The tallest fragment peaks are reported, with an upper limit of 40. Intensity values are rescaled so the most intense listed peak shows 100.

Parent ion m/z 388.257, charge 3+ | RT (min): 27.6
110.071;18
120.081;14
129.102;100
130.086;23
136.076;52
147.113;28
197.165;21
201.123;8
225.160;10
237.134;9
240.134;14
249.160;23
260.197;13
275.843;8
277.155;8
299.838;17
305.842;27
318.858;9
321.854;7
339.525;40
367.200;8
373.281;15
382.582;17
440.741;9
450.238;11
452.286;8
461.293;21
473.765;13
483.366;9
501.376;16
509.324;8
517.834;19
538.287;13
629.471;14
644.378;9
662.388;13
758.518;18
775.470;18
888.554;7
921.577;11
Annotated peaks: 147.113 (y1 +K); 260.197 (y2 +L); 373.281 (y3 +L); 501.376 (y4 +K); 629.471 (y5 +K); 758.518 (y6 +E); 921.577 (y7 +Y); 461.293 (y7 2+); 517.834 (y8 2+ +L); 662.388 (b5); 452.286 (b7 2+ +KL); 129.102 (y1-H2O); 130.086 (y1-NH3); 483.366 (y4-H2O); 509.324 (y8-NH3 2+); 225.160 (b2-NH3); 644.378 (b5-H2O); 382.582 (parent-NH3 3+); 249.160 (internal LY-CO); 277.155 (internal LY); 136.076 (imm(Y))
Candidates, best first:
- KLYEKKLLK (confident)
Modified residues: none
Elemental formula: C56H99N13O13
Theoretical neutral mass: 1161.7485 Da
Matched intensity: 62%
Bonds covered: 8 of 8
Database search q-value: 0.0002
Residues whose order the peaks leave open: none

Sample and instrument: Organism: Homo sapiens. The sample: extract: HLA-I bound peptides (immunoprecipitation). The peptides went into the measurement without being digested by a protease. MS/MS on Orbitrap Fusion Lumos, fragmentation by HCD.